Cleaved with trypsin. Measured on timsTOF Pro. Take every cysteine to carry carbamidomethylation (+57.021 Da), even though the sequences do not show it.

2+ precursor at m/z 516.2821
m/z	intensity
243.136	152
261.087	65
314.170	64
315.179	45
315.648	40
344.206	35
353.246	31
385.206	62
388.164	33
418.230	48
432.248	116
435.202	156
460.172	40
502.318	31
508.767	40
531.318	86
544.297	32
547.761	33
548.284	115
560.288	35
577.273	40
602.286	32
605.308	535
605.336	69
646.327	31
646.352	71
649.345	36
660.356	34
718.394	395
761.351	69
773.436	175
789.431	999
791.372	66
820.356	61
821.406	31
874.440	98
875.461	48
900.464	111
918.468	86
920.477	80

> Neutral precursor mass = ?
1030.550 Da; that is (m/z − 1.00728) times 2.

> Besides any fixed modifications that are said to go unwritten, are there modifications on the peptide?
Modifications to report: none.

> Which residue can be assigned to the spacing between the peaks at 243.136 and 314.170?
Observed 71.034, residue mass 71.037, matched to alanine (A).

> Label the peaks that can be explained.
- y4, 435.202
- y5 +I, 548.284
- y6 +G, 605.308
- y7 +L, 718.394
- y8 +A, 789.431
- y9 +E, 918.468
- b2 +LE, 243.136
- b3 +A, 314.170
- y9-H2O, 900.464
- int GICG, 388.164

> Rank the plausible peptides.
LEALGICGAK - almost certain
Likely interfering peptide: GVLDMPAEAK [z=2] - b4 385.206, y4 418.230, y6 646.327, y7 761.351, y8 874.440